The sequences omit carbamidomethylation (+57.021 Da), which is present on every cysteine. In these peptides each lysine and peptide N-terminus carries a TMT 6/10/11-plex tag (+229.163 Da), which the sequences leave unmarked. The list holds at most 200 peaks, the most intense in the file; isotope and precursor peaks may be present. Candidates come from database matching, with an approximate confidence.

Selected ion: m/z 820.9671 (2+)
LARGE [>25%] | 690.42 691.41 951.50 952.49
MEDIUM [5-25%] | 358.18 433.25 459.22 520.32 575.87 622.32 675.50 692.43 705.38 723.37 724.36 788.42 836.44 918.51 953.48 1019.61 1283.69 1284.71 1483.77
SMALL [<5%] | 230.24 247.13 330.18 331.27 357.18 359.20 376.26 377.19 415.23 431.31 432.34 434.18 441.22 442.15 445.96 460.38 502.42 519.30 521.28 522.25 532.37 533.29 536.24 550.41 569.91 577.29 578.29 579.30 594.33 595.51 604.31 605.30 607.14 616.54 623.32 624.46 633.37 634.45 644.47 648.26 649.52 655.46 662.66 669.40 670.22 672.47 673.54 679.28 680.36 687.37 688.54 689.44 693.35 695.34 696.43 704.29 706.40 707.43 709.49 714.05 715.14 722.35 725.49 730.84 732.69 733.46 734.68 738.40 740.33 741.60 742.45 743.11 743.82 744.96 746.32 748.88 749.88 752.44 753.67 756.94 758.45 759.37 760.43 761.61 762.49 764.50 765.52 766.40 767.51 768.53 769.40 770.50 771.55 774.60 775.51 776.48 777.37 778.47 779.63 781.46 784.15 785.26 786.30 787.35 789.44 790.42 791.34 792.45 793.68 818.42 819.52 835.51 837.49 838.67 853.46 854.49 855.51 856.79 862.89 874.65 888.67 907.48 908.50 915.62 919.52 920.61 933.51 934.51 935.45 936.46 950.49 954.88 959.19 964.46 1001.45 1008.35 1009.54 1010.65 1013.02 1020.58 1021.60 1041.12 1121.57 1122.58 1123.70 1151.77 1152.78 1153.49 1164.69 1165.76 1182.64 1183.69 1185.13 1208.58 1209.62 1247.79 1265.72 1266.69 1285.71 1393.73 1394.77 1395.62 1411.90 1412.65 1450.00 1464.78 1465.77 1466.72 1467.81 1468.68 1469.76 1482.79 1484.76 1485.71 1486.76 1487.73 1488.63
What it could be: {"QTYTLDGISGK": 0.99}
PTMs: only the fixed ones; Theoretical neutral mass: 1639.9187 Da; Mass error: +0.6 ppm; Share of listed intensity explained: 66%; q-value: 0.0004; Observed mass: 1639.920 Da; Order not fixed by the main ion series: none
Fragment ions:
330.18: a1
358.18: b1
359.20: b1 iso1
376.26: y1
377.19: y1 iso1
415.23: y2-H2O
433.25: y2
434.18: y2 iso1
459.22: b2
460.38: b2 iso1
520.32: y3
521.28: y3 iso1
594.33: a3
604.31: b3-H2O
622.32: b3
623.32: b3 iso1
633.37: y4
634.45: y4 iso1
690.42: y5
691.41: y5 iso1
695.34: a4
705.38: b4-H2O
723.37: b4
724.36: b4 iso1
787.35: y6-H2O
788.42: y6-NH3
789.44: y6-NH3 iso1
836.44: b5
837.49: b5 iso1
918.51: y7
919.52: y7 iso1
933.51: b6-H2O
934.51: b6-NH3
935.45: b6-NH3 iso1
951.50: b6
952.49: b6 iso1
1008.35: b7
1009.54: b7 iso1
1019.61: y8
1020.58: y8 iso1
1121.57: b8
1122.58: b8 iso1
1182.64: y9
1183.69: y9 iso1
1283.69: y10
1284.71: y10 iso1

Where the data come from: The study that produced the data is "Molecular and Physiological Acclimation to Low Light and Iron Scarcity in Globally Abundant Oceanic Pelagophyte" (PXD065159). This one is from Pelagomonas calceolata. Experimental condition: strain: CCMP1756; material: cells; medium: Aquil synthetic seawater; mixed conditions: iron replete, deplete and resupply at high and low light, day and night, plus pooled reference; fraction: 9. Proteins were proteolysed with trypsin. The mass spectrometer used was LTQ Orbitrap Velos, with CID as the fragmentation method. Fragment m/z values are accurate only to about 0.5.